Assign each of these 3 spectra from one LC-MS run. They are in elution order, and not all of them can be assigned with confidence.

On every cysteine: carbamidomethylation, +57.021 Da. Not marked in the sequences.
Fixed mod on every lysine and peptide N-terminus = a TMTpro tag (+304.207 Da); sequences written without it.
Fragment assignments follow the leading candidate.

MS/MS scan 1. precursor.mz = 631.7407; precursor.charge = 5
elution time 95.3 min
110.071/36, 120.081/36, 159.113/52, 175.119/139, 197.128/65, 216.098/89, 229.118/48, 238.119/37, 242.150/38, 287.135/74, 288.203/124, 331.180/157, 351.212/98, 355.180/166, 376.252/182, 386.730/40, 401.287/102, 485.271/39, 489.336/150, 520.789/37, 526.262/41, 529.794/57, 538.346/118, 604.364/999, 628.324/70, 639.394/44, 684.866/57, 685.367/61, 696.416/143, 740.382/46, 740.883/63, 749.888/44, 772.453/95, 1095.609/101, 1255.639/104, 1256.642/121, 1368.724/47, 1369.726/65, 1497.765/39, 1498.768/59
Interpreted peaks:
175.119: y1
288.203: y2
1256.642: y11 M+1
1255.639: y11
628.324: y11^2+
1369.726: y12 M+1
740.883: y13-H2O^2+ M+1
685.367: y12^2+ M+1
1498.768: y13 M+1
684.866: y12^2+
1368.724: y12
740.382: y13-H2O^2+
1497.765: y13
Proposed sequence: WMEACLKEELPSPVELEESLR with an M+1 precursor
Confidence: 70%

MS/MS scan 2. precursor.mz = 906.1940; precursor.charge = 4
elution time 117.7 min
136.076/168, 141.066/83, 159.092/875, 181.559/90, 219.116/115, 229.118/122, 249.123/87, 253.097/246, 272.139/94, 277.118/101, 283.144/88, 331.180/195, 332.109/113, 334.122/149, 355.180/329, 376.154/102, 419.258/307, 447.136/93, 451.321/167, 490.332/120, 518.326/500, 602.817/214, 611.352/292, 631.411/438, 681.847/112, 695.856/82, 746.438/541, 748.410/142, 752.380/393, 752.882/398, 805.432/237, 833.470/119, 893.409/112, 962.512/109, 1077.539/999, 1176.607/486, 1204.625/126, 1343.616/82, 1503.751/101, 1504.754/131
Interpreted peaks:
746.438: b4
631.411: b3
136.076: Imm-Y
1204.625: b8
833.470: b5
Proposed sequence: LNVDSNEQGSYVVAMETFTNLGPIVDM[+15.9949]CVV
Confidence: 30%
Alternatives: LNVDSNEQGSYVVAM[+15.9949]ETFTNLGPIVDMCVV (25%)
The site of the modification is ambiguous.

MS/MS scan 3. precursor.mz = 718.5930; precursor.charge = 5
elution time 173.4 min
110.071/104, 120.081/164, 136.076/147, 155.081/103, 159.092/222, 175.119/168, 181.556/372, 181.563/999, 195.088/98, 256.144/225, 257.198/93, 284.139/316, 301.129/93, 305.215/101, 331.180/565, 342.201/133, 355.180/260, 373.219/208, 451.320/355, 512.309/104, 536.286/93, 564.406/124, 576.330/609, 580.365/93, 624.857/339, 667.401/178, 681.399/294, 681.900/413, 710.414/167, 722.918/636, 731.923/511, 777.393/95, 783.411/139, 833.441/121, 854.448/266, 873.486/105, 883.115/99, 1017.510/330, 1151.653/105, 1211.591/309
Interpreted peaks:
722.918: b10-H2O^2+
576.330: b7^2+
731.923: b10^2+
681.900: b9^2+ M+1
624.857: b8^2+
1017.510: y9-CH4SO
1211.591: y11-CH4SO
681.399: b9^2+
854.448: y8-CH4SO
159.092: Imm-W
373.219: y3
175.119: y1
120.081: Imm-F
136.076: Imm-Y
783.411: y7-CH4SO
342.201: internal-ILD
1151.653: b7
873.486: b12^2+
110.071: Imm-H
305.215: whole tag
Proposed sequence: IRFPGFEPLTPWILDLLGHYAVM[+15.9949]NNPTR with an M+1 precursor
Confidence: 85%
Organism: Homo sapiens
Residues whose order the peaks leave open: I1-E7, P11-W12, I13-N25, P26-T27

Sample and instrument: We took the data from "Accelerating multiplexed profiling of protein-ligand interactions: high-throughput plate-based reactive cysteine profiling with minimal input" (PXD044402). Sample from Homo sapiens. Conditions of this sample: strain: HEK293T; material: cell lysate; extract: DBIA-labelled cysteine peptides, streptavidin enrichment. Cleaved with trypsin. The mass spectrometer used was Orbitrap Eclipse, with HCD as the fragmentation method.